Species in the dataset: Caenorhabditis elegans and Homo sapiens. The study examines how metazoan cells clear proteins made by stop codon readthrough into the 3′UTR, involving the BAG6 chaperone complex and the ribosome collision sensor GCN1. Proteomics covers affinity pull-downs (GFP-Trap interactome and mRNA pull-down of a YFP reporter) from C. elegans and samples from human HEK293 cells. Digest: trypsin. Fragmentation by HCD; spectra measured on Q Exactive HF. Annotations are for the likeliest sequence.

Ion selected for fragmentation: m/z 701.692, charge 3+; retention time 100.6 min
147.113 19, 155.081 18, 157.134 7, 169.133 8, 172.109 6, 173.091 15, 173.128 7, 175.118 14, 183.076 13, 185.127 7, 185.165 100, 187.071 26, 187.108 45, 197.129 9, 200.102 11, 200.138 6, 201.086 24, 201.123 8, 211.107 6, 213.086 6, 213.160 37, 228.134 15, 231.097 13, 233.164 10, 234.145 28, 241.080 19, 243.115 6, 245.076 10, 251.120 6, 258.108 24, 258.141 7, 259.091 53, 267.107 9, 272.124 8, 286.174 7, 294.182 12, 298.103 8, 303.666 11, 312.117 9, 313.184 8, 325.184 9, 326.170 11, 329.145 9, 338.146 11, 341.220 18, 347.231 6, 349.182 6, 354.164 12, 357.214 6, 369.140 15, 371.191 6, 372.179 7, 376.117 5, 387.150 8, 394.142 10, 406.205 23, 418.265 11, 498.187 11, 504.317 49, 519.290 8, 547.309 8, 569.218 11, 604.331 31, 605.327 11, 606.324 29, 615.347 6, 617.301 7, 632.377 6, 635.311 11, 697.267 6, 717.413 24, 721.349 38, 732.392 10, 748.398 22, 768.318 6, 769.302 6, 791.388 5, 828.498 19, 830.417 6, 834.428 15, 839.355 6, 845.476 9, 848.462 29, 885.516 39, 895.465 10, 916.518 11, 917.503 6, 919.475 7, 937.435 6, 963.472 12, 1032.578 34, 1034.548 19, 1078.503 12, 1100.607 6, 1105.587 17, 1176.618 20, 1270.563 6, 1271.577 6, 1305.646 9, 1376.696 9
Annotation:
185.165: a2
213.160: b2
604.331: y6
848.462: y8
234.145: y2
717.413: y7
258.108: AEG internal
1176.618: y11
147.113: y1
1034.548: y9
341.220: b3
1105.587: y10
418.265: y4
1376.696: y13
1305.646: y12
329.145: QAE internal
387.150: AEGE internal
201.123: y4-NH3²⁺
272.124: AEA internal
547.309: y5
347.231: y3
937.435: y18-NH3²⁺
371.191: LGEA internal
Potential peptides:
1. IVQAEGEAEAAK(cm)MLGEALSK, 75%
2. none of these, 25%
Neutral mass: 2102.054 Da